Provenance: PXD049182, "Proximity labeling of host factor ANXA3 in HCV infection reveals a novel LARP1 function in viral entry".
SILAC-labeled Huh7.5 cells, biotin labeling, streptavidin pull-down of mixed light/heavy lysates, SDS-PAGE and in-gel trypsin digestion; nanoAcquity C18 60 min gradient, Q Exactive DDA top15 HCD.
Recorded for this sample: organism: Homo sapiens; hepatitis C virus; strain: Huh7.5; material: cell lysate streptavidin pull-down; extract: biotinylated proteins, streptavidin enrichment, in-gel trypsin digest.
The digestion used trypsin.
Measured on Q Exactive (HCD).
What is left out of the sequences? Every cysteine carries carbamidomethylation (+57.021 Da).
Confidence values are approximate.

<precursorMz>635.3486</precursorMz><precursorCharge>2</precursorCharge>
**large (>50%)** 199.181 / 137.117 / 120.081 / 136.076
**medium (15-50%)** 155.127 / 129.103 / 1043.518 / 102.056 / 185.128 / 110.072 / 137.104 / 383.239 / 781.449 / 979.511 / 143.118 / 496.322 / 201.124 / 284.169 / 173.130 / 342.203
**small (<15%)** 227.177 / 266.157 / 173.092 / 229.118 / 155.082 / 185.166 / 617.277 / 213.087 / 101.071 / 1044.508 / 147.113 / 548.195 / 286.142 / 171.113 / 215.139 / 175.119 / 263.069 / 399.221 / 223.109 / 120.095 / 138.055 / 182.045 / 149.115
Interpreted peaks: 155.127 is y1 | 284.169 is y2 | 383.239 is y3 | 496.322 is y4 | 781.449 is y7 | 1043.518 is y9 | 227.177 is b2 | 342.203 is b3 | 137.117 is y1-H2O | 266.157 is y2-H2O | 199.181 is a2 | 286.142 is int DGI | 399.221 is int DGII | 102.056 is imm. E
Possible peptides:
1. LLDM(+15.99)DGIIVEK(+8.01) (firm)
Molecular formula: C49[13C]6H96N10[15N]2O19S
Theoretical neutral mass: 1268.6777 Da
Error: +3.9 ppm
Explained intensity: 47%
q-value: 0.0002
Source protein: Eukaryotic translation initiation factor 3 subunit A (EIF3A, Q14152)
Measured neutral mass: 1268.683 Da
Residues whose order the peaks leave open: D5-I7